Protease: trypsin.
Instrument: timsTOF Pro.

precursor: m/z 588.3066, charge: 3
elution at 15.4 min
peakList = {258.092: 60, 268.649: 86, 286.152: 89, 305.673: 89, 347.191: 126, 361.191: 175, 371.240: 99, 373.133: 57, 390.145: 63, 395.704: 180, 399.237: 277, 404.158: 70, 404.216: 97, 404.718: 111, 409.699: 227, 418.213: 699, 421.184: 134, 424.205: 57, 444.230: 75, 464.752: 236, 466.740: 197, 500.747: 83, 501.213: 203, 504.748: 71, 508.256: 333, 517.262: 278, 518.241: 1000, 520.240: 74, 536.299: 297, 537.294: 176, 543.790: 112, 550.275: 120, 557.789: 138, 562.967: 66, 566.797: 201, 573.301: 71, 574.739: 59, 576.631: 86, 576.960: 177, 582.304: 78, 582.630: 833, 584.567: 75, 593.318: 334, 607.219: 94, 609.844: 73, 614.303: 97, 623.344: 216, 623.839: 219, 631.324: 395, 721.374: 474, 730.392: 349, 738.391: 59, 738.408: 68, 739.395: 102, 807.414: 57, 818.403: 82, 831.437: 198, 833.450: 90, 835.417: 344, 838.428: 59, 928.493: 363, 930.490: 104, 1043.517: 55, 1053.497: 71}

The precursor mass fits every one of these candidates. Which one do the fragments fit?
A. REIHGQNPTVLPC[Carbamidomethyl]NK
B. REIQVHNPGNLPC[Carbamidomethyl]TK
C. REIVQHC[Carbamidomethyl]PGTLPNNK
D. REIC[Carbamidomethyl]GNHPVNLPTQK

REIHGQNPTVLPC[Carbamidomethyl]NK, candidate A. The b and y ions that match come to 21 for A, 5 for B, 4 for C and 3 for D.

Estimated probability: 0.99
Peak identities:
258.092 → int. PC[Carbamidomethyl]
268.649 → b4++
286.152 → b2
361.191 → b6++
371.240 → a3
399.237 → b3
404.158 → y3-NH3
409.699 → b7-NH3++
418.213 → b7++
421.184 → y3
464.752 → y8++
466.740 → b8++
501.213 → y4-NH3
508.256 → b9-H2O++
517.262 → b9++
518.241 → y4
536.299 → b4
557.789 → b10-H2O++
566.797 → b10++
582.304 → precursor-H2O+++
582.630 → precursor-NH3+++
593.318 → b5
614.303 → y11++
623.344 → b11++
631.324 → y5
721.374 → b6
730.392 → y6
818.403 → b7-NH3
831.437 → y7
835.417 → b7
928.493 → y8